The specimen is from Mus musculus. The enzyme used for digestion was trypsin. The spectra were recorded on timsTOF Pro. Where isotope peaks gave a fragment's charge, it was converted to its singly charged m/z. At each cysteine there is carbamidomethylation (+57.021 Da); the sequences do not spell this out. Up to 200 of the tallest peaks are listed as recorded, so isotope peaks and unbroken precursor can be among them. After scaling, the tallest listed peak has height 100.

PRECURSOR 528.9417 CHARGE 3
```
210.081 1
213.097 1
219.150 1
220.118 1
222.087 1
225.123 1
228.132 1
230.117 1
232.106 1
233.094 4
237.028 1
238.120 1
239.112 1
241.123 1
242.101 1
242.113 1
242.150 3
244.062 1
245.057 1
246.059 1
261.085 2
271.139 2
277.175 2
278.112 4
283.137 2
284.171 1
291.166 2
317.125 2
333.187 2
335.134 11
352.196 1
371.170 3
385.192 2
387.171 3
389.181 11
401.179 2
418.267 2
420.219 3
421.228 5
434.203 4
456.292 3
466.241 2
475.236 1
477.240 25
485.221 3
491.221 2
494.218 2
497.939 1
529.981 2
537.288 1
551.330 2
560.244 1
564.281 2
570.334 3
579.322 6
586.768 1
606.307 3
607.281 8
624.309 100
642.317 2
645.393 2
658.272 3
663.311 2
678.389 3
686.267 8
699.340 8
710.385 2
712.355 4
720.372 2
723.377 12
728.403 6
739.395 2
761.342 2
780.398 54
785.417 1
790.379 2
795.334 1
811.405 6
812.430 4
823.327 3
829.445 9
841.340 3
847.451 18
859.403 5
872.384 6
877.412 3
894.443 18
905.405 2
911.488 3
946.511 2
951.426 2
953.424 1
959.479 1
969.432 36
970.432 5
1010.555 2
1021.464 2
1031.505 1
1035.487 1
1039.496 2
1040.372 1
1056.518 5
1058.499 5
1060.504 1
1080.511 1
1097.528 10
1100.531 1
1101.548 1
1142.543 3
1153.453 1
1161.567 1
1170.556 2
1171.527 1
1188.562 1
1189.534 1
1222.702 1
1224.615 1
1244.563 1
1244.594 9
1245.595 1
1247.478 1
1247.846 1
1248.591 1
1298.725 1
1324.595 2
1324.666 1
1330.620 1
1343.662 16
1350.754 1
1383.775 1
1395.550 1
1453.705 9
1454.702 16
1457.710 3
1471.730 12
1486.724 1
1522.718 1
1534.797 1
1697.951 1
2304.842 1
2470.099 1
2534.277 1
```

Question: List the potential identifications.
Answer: IQVFKPCGSFHHK
Reliability: 0.99

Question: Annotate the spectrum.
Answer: b2-NH3 = 225.123 | b2 = 242.150 | y2 = 284.171 | y3 = 421.228 | y8²⁺ = 485.221 | b11-H2O²⁺ = 642.317 | internal PCGSFH = 686.267 | y6 = 712.355 | y7 = 872.384 | y8-H2O = 951.426 | y8 = 969.432 | y8+i = 970.432 | y9-NH3 = 1080.511 | y9 = 1097.528 | y10 = 1244.594 | y10+i = 1245.595 | y11 = 1343.662 | y12-H2O = 1453.705 | y12-NH3 = 1454.702 | y12 = 1471.730

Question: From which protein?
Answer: E3 ubiquitin-protein ligase TRIM71 (Trim71, Q1PSW8), residues 617 to 629.

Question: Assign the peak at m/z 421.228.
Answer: m/z 421.228: y3, the last 3 residues (HHK), charge 1+.

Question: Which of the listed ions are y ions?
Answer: y2, y3, y6, y7, y8, y9, y10, y11 and y12.

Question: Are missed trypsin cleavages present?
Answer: Count: 0.